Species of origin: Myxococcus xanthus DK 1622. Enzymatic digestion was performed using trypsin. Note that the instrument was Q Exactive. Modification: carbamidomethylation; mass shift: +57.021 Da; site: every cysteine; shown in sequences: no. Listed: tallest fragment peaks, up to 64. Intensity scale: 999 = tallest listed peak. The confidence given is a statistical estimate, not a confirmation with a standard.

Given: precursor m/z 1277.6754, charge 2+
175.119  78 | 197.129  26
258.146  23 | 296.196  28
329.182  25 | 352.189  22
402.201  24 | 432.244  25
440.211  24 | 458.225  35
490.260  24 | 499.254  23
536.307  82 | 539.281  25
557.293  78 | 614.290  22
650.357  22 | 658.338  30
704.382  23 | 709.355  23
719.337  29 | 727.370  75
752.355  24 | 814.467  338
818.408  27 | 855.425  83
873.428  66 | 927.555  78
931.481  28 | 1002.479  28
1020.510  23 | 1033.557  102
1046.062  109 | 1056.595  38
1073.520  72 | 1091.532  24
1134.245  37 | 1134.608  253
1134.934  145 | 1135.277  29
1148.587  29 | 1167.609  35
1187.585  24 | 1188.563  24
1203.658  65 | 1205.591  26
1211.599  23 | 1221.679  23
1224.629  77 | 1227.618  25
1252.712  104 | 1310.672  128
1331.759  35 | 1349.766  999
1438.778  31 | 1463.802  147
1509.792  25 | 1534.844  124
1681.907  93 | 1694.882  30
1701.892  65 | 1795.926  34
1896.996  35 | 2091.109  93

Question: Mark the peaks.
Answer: 197.129 [internal-PV]; 258.146 [b3]; 329.182 [b4]; 432.244 [y4]; 440.211 [b5-18]; 458.225 [b5]; 536.307 [internal-PPVEL]; 539.281 [b6-18]; 557.293 [b6]; 658.338 [b7]; 727.370 [b8-18]; 814.467 [y8]; 855.425 [b9-18]; 873.428 [b9]; 927.555 [y9]; 1002.479 [b10-18]; 1020.510 [b10]; 1056.595 [y10]; 1073.520 [b11-18]; 1091.532 [b11]; 1187.585 [b12-18]; 1188.563 [b12-17]; 1205.591 [b12]; 1252.712 [y12]; 1331.759 [y13-18]; 1349.766 [y13]; 1463.802 [y14]; 1534.844 [y15]; 1681.907 [y16]; 1896.996 [y18]

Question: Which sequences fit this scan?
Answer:
1. GSLAEVTSQFANPPVELPATLDAVK: 99%

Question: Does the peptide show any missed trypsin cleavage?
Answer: Count: 0.

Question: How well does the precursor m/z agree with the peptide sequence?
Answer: The m/z calculates to 1277.6736, so the error is +1.4 ppm.

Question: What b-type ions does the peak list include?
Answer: b3, b4, b5, b6, b7, b9, b10, b11 and b12.

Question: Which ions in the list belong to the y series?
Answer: y4, y8, y9, y10, y12, y13, y14, y15, y16 and y18.